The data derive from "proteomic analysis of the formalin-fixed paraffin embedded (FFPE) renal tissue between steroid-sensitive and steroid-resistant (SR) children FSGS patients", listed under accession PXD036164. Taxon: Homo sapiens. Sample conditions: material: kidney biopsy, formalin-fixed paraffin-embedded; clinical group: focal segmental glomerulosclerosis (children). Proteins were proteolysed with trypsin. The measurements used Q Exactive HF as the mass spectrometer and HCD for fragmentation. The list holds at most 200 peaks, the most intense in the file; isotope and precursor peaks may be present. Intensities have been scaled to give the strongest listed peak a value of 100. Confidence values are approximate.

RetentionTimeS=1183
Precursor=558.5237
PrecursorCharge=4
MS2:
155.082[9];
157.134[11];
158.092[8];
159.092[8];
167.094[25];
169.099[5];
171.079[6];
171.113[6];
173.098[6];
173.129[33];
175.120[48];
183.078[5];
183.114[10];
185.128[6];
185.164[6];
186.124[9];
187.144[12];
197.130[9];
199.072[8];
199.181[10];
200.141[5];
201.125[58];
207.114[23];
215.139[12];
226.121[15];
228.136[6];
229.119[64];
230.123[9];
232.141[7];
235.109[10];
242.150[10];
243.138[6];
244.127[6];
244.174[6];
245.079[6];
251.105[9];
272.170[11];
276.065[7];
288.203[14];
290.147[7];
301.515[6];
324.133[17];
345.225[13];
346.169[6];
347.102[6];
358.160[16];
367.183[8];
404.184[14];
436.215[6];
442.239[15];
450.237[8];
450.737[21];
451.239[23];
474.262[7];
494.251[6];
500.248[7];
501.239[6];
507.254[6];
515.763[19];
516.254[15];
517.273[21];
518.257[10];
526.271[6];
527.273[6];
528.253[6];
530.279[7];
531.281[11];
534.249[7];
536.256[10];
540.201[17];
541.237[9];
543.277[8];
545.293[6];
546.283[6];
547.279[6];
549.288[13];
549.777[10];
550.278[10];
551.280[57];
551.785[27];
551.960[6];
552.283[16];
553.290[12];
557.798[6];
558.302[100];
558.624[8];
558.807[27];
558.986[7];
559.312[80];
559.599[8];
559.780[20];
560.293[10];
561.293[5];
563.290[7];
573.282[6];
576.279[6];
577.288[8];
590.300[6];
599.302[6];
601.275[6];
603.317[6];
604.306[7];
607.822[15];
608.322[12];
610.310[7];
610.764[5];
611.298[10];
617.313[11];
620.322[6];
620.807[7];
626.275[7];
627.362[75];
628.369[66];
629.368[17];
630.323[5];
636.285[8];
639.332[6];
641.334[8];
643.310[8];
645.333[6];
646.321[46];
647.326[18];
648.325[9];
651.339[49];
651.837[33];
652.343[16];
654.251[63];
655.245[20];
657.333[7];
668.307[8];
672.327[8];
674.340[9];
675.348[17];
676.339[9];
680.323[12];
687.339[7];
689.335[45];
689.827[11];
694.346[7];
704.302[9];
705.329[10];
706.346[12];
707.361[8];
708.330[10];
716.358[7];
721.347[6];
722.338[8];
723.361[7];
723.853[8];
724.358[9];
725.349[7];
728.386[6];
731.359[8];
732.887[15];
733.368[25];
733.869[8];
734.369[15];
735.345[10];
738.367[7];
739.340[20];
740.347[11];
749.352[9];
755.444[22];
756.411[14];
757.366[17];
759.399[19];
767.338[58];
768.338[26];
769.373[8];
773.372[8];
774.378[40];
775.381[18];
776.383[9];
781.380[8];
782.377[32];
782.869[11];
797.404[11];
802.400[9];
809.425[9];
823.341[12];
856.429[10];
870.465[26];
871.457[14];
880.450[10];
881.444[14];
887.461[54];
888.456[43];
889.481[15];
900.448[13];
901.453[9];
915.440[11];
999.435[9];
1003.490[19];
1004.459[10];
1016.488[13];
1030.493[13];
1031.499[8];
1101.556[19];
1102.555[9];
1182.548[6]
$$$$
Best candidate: (+57.02)-HESENLYSIAC(+57.02)DKPQQVR
Match probability: 0.50
Alternatives: H(+57.02)ESENLYSIAC(+57.02)DKPQQVR - 0.20
Too few site-determining ions to place the modification firmly.
Precursor neutral mass: 2230.066 Da
Assigned peaks under the best match: 158.092 -> y1-17 | 167.094 -> a1 | 175.120 -> y1 | 324.133 -> b2 | 347.102 -> int AC(+57.02)D | 507.254 -> y8-17^2 | 515.763 -> y8^2 | 540.201 -> b4 | 551.280 -> y9^2 | 551.785 -> y9^2 13C | 552.283 -> y9^2 13C2 | 599.302 -> y10-17^2 | 601.275 -> b10^2 | 607.822 -> y10^2 | 608.322 -> y10^2 13C | 627.362 -> y5 | 651.339 -> y11^2 | 651.837 -> y11^2 13C | 652.343 -> y11^2 13C2 | 654.251 -> b5 | 723.853 -> y12-18^2 | 724.358 -> y12-17^2 | 739.340 -> a6 | 740.347 -> a6 13C | 755.444 -> y6 | 767.338 -> b6 | 768.338 -> b6 13C | 999.435 -> b8-18 | 1101.556 -> y9 | 1102.555 -> y9 13C